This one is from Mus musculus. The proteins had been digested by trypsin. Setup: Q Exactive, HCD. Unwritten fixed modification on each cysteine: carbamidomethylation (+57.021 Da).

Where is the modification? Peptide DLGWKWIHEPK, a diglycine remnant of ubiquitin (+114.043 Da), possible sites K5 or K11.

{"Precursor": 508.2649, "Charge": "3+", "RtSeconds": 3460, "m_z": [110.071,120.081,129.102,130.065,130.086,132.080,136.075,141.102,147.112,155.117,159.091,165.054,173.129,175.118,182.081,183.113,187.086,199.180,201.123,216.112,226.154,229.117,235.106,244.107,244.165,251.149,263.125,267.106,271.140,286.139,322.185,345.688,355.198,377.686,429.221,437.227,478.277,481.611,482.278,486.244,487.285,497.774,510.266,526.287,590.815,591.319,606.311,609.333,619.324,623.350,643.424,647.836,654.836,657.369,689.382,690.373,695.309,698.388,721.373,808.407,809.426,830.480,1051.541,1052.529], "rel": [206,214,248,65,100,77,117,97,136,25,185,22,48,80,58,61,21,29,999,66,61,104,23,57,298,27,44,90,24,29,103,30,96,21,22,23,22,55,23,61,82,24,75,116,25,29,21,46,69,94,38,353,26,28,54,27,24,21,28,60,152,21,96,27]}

The site is K5, and the peptide is written DLGWK[GG]WIHEPK. K5, not K11, is consistent with y1 at 147.112, y2 at 244.165 and y6 at 809.426.

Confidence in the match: confident, 99%
Peak identities: immonium H (110.07); y1-H2O (129.10); y1-NH3 (130.09); y1 (147.11); immonium W (159.09); a2 (201.12); internal GW-CO (216.11); y2-H2O (226.15); b2 (229.12); internal GW (244.11); y2 (244.17); internal IH (251.15); internal HE (267.11); b3 (286.14); y3-H2O (355.20); internal WK[GG] (429.22); internal WIH (437.23); internal GWK[GG] (486.24); y4 (510.27); y7²⁺ (526.29); y8²⁺ (619.32); y5 (623.35); y9²⁺ (647.84); y6 (809.43)